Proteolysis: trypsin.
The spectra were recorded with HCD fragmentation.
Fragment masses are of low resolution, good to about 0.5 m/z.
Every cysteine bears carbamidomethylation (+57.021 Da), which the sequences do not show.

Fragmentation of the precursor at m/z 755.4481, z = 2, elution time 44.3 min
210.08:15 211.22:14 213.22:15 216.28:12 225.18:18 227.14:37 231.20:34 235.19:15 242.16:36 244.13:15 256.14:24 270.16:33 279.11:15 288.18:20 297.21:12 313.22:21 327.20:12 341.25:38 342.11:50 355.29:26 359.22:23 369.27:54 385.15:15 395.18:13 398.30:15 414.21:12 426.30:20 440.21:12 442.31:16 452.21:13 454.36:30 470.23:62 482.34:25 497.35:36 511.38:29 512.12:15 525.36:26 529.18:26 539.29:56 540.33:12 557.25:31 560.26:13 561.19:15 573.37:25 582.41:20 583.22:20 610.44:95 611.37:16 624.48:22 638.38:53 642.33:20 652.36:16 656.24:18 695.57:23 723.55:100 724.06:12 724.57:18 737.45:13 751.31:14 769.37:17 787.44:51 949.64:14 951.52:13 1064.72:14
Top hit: IKLVGVIPEDQSVL (near certain)
Monoisotopic mass: 1508.8814 Da | Error: +0.2 ppm | Bonds covered: 9 of 13 | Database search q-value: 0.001 | Observed mass: 1508.882 Da | Peptide ends: one end was not made by the enzyme | Order taken from the database: I1-K2, P8-E9, Q11-S12, V13-L14
Peaks accounted for:
y2-18 213.22
b2-17 225.18
y2 231.20
b2 242.16
a3 327.20
b3 355.29
a4 426.30
b4 454.36
b5 511.38
y5 561.19
a6 582.41
b6 610.44
b6 13C 611.37
a7 695.57
b7 723.55
y7-18 769.37
y7 787.44
b9 949.64
b10 1064.72